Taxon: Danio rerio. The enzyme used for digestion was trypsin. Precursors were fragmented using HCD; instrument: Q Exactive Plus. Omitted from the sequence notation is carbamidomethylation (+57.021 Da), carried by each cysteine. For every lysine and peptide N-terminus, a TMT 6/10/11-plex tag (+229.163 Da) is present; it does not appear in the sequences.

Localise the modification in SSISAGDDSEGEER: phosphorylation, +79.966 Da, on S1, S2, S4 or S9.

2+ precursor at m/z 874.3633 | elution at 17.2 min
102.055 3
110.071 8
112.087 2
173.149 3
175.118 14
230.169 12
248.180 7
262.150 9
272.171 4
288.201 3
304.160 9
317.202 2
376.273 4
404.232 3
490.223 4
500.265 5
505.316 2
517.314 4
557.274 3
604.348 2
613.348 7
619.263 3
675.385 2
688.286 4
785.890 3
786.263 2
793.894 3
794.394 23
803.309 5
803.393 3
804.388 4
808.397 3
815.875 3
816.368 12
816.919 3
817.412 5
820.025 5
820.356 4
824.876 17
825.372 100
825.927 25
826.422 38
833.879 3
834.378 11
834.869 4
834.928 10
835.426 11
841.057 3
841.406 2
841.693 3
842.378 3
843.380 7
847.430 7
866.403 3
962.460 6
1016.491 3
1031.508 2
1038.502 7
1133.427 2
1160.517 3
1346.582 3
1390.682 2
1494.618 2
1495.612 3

With the modification at S9, the peptide reads SSISAGDDS[Phospho]EGEER. S9 accounts for b5 at 675.385, b7 at 847.430 and b8 at 962.460, which S4 cannot do. A modification at S9 accounts for b3 at 517.314, b7 at 847.430 and b8 at 962.460, whereas one at S2 does not. Ion evidence (b3 at 517.314, b7 at 847.430 and b8 at 962.460) fits S9, not S1.

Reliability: 99%
Assigned peaks: [(175.118, "y1"), (304.160, "y2"), (490.223, "y4"), (619.263, "y5"), (786.263, "y6"), (317.202, "b1"), (404.232, "b2"), (517.314, "b3"), (604.348, "b4"), (675.385, "b5"), (847.430, "b7"), (962.460, "b8"), (688.286, "y6-H3PO4"), (803.309, "y7-H3PO4"), (1133.427, "y11-H3PO4"), (1160.517, "b10-H3PO4"), (1346.582, "b12-H3PO4"), (825.372, "p-H3PO4²⁺"), (102.055, "imm(E)"), (112.087, "imm(R-NH3)"), (230.169, "intact tag")]